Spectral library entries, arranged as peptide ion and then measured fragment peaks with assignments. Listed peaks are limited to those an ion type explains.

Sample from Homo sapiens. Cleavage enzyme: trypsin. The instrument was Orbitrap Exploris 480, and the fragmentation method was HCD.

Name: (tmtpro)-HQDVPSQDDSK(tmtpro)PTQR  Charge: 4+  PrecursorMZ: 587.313
110.071 6 Imm-H
157.097 5 int(PS-CO)
175.119 7 y1
185.092 3 int(PS)
216.098 2 int(SQ)
221.640 12 b1^2
244.093 8 int(QD)
285.669 18 b2^2
305.214 7 cleaved tag
334.179 2 b3-H2O^2
334.669 14 b3-NH3^2
343.183 100 b3^2
392.717 4 b4^2
414.278 11 a1
428.177 2 int(PSQD)
442.273 36 b1
484.250 3 y4-NH3
501.277 11 y4
510.809 10 y6^2
568.323 7 y7^2
570.331 3 b2
625.836 5 y8^2
681.353 2 y9-NH3^2
685.358 24 b3
689.865 4 y9^2
724.873 2 y10-NH3^2
733.381 14 y10^2
756.431 3 a4
772.903 2 y11-H2O^2
773.399 2 y11-NH3^2
781.907 18 y11^2
784.427 5 b4
Match probability: 99%

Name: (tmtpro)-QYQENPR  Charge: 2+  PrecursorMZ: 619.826
112.087 24 Imm-R-NH3
136.076 28 Imm-Y
157.109 8 y1-H2O
158.092 28 y1-NH3
175.119 88 y1
255.145 100 y2-NH3
272.172 80 y2
305.215 38 cleaved tag
369.188 46 y3-NH3
386.215 56 y3
405.279 11 a1
421.171 11 int(YQE)
433.273 63 b1
515.257 11 y4
535.216 9 int(YQEN)
568.342 8 a2
596.337 32 b2
643.316 10 y5
724.396 31 b3
806.379 23 y6
825.442 11 a4
853.438 26 b4
967.483 19 b5
Match probability: 99%

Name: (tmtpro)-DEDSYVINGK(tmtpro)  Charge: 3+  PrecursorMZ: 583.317
136.076 100 Imm-Y
305.214 31 cleaved tag
420.241 17 b1
451.320 47 y1
508.341 42 y2
549.282 6 b2
605.358 14 y3-NH3
622.384 33 y3
664.311 26 b3
718.441 7 y4-NH3
723.348 7 a4
733.331 26 b4-H2O
735.468 11 y4
751.343 59 b4
886.410 23 a5
896.395 13 b5-H2O
914.406 40 b5
985.481 4 a6
1013.472 8 b6
Match probability: 99%

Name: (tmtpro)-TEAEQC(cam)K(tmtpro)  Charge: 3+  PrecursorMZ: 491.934
305.214 39 cleaved tag
406.262 28 b1
451.320 91 y1
507.309 13 a2
535.304 100 b2
578.346 23 a3
606.342 74 b3
611.350 52 y2
707.389 12 a4
722.383 13 y3-NH3
735.385 32 b4
Match probability: 99%

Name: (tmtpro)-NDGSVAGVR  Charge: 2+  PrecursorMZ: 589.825
112.087 6 Imm-R-NH3
157.108 3 y1-H2O
158.092 17 y1-NH3
175.119 60 y1
228.134 3 int(VAG)
257.161 5 y2-NH3
305.214 14 cleaved tag
314.182 8 y3-NH3
331.208 5 y3
385.219 9 y4-NH3
402.246 7 y4
419.257 3 b1
501.314 4 y5
534.284 13 b2
581.312 3 parent-NH3^2
627.355 3 y7-H2O
645.367 100 y7
650.342 5 a4
660.327 9 b4-H2O
678.337 24 b4
743.370 3 y8-NH3
749.412 5 a5
760.395 7 y8
777.406 10 b5
848.444 7 b6
905.464 12 b7
Match probability: 99%